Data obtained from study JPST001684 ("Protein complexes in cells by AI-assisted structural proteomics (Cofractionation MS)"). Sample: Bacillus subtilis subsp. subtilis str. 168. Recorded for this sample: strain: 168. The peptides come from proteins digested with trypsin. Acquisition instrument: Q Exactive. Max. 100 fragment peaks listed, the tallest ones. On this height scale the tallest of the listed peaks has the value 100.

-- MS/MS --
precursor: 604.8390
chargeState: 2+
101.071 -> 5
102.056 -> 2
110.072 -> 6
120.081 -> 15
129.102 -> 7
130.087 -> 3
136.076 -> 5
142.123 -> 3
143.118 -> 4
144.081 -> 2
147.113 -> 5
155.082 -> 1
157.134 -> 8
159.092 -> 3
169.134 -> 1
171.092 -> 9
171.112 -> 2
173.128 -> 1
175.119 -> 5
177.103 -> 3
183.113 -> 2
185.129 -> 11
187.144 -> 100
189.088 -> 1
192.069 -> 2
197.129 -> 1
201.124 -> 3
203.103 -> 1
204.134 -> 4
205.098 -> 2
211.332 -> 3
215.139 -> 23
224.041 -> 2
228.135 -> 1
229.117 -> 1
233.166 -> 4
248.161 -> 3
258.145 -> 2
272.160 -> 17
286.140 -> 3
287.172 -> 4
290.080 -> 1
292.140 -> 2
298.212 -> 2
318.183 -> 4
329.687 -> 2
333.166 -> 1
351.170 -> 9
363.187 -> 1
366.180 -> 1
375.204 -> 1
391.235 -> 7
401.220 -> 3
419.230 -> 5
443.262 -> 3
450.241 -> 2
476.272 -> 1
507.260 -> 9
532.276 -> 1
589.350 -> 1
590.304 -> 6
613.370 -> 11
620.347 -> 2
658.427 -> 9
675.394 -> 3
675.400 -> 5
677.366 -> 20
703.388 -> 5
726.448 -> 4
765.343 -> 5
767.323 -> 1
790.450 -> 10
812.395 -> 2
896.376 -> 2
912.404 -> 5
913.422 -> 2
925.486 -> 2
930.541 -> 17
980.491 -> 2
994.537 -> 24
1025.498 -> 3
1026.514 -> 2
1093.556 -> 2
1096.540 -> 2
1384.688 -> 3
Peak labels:
immonium F: 120.081
y1-H2O: 129.102
y1-NH3: 130.087
internal IG-CO: 143.118
y1: 147.113
internal IG: 171.112
internal GF-CO: 177.103
a2: 187.144
b2-H2O: 197.129
y2: 204.134
internal GF: 205.098
b2: 215.139
internal GLG: 228.135
b3: 272.160
y3-CH4SO: 287.172
internal IGF: 318.183
y3: 351.170
internal GFIG: 375.204
a4: 391.235
b4-H2O: 401.220
b4: 419.230
y5-CH4SO: 443.262
y4: 450.241
y5: 507.260
y7-CH4SO: 613.370
y6: 620.347
y7: 677.366
y8-CH4SO: 726.448
y8: 790.450
y10-CH4SO: 930.541
y10: 994.537
Match: TIGFIGLGVM(+15.99)GK - 99%
Modified residues: oxidation on M10
Calculated monoisotopic mass: 1207.6635 Da
Error: -0.0 ppm
Share of listed intensity explained: 66%
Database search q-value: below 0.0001
Protein match: Uncharacterized oxidoreductase YkwC (ykwC, O34948)
Organism: Bacillus subtilis
Observed mass: 1207.663 Da